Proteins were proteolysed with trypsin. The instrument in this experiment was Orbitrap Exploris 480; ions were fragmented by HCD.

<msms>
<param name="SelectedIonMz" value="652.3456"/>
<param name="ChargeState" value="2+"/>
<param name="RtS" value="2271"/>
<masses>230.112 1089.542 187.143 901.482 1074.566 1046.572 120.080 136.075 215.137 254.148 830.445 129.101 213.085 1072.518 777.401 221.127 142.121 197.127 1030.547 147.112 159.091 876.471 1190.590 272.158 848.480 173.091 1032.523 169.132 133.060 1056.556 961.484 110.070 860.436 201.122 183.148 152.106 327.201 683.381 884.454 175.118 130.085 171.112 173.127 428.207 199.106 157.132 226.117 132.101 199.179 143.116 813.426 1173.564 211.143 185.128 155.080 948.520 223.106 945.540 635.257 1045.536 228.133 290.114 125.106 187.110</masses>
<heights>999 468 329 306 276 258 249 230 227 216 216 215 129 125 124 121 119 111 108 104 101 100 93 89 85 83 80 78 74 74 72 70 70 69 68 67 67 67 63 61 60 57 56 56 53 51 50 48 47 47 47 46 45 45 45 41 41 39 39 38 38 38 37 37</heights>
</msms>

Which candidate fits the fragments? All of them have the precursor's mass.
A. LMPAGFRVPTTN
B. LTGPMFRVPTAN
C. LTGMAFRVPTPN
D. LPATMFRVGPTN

Answer: C (LTGMAFRVPTPN).

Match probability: 0.99
Peak assignments:
m/z 230.112: y2
m/z 1089.542: y10
m/z 187.143: a2
m/z 901.482: y8
m/z 1074.566: b10
m/z 1046.572: a10
m/z 120.080: imm(F)
m/z 215.137: b2
m/z 254.148: b3-H2O
m/z 830.445: y7
m/z 213.085: y2-NH3
m/z 1072.518: y10-NH3
m/z 777.401: b7
m/z 197.127: b2-H2O
m/z 876.471: b8
m/z 1190.590: y11
m/z 272.158: b3
m/z 848.480: a8
m/z 1032.523: y9
m/z 133.060: y1
m/z 1056.556: b10-H2O
m/z 683.381: y6
m/z 884.454: y8-NH3
m/z 171.112: PT-CO internal
m/z 428.207: y4
m/z 199.106: PT internal
m/z 813.426: y7-NH3
m/z 1173.564: y11-NH3
m/z 290.114: TGM internal